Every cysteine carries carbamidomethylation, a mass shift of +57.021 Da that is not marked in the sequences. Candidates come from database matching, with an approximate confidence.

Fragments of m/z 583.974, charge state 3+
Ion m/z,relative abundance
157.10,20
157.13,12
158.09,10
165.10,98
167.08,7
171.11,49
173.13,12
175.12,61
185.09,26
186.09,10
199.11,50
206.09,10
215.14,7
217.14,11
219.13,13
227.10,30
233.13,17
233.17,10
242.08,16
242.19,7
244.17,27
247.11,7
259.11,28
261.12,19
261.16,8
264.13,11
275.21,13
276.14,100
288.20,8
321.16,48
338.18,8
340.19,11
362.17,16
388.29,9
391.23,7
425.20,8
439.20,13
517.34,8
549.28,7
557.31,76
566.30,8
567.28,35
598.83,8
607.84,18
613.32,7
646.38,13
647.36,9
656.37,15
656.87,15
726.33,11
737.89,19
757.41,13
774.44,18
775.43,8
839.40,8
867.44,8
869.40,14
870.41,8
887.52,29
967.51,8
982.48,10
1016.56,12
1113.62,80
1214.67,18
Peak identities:
  275.21 y2 +KK
  388.29 y3 +L
  517.34 y4 +E
  646.38 y5 +E
  774.44 y6 +Q
  887.52 y7 +L
  1016.56 y8 +E
  1113.62 y9 +P
  557.31 y9(2+)
  1214.67 y10 +T
  607.84 y10(2+)
  737.89 y12(2+) +YP
  276.14 b2 +FQ
  439.20 b3 +Y
  757.41 y6-NH3
  598.83 y10-H2O(2+)
  647.36 y11-H2O(2+)
  259.11 b2-NH3
  340.19 PEL internal
  362.17 YPT internal
  425.20 PTPE internal
  726.33 PELQEE internal
Best match: FQYPTPELQEELKK (99%)
Elemental formula: C81H124N18O25 | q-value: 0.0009 | Precursor neutral mass: 1748.900 Da | Order not shown by the fragments: F1-Q2

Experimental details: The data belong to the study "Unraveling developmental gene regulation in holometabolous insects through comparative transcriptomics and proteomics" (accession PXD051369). organism=Bombyx mori. Experimental condition: material: whole animal; time: pupa, day 3 post-pupation; stage: pupa. Proteolysis was carried out with trypsin. Mass spectrometer Orbitrap Exploris 480, fragmentation HCD.